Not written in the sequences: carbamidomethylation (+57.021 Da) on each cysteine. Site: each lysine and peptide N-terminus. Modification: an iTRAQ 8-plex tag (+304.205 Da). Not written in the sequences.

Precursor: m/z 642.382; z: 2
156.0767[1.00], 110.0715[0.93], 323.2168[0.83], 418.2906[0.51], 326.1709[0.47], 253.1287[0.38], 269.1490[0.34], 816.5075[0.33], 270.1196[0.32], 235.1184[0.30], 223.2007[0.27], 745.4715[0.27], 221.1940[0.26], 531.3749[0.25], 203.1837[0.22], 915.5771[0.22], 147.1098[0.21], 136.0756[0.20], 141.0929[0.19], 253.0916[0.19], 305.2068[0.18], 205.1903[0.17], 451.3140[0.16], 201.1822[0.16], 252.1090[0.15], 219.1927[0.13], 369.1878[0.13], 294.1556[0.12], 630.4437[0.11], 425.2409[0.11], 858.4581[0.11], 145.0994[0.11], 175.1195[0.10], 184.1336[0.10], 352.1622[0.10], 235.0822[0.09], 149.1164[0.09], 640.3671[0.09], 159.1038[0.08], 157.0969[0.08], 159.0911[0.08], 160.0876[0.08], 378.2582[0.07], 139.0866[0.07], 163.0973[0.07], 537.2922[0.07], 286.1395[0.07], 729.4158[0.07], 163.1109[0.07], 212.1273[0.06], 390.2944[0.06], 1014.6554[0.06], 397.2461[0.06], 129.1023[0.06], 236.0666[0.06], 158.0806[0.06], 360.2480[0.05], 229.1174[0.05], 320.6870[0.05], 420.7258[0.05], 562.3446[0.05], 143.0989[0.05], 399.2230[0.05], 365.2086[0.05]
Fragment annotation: 110.0715 (immonium H) | 156.0767 (y1+) | 252.1090 (y2-H2O+) | 253.0916 (y2-NH3+) | 270.1196 (y2+) | 286.1395 (internal-VDA) | 352.1622 (y3-NH3+) | 369.1878 (y3+) | 390.2944 (a1+) | 399.2230 (internal-IVDA) | 418.2906 (b1+) | 531.3749 (b2+) | 630.4437 (b3+) | 745.4715 (b4+) | 816.5075 (b5+) | 915.5771 (b6+) | 1014.6554 (b7+)
Top hit: IIVDAVVNH [0.99]
Calculated monoisotopic mass: 1282.7552 Da; Bond coverage: 8 of 8; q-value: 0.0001; Observed mass: 1282.749 Da

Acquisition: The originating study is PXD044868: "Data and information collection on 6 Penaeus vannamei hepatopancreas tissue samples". Sample organism: Penaeus vannamei. Experimental condition: material: hepatopancreas; treatment: white spot syndrome virus infection; time: 12 h post infection. Protein cleavage by trypsin. Source instrument: Q Exactive HF.